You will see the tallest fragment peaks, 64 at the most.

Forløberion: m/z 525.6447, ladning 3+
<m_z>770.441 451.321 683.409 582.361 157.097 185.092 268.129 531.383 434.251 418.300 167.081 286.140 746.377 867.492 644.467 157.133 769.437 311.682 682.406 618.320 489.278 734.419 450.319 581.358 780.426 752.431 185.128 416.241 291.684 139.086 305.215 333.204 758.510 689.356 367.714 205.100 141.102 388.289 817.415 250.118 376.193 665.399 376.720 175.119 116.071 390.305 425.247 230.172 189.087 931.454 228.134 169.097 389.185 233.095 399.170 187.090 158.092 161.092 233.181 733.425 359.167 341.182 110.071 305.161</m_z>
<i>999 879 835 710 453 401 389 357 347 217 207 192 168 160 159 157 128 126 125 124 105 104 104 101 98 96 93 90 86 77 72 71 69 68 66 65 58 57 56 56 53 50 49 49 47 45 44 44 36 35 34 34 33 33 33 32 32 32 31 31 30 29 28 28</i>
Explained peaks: 175.119 y1 | 376.193 y3 | 489.278 y4 | 618.320 y5 | 689.356 y6 | 746.377 y7 | 817.415 y8 | 931.454 y9 | 418.300 b1 | 531.383 b2 | 644.467 b3 | 758.510 b4 | 158.092 y1-NH3 | 359.167 y3-NH3 | 390.305 a1 | 305.215 cleaved tag
Rank 1: (+304.21)-ILLNAGAEINSR [99%]
Modifications: a TMTpro tag on the N-terminus
Formula: C62[13C]7H120N18[15N]2O21
Monoisotopic mass: 1573.9112 Da
Error: +0.7 ppm
Explained intensity: 17%
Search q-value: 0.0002
Order not fixed by the main ion series: N10-S11

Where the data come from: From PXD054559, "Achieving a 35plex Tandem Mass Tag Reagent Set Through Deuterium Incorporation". Organism: Homo sapiens. The enzyme used for digestion was trypsin. Fragmentation mode: HCD.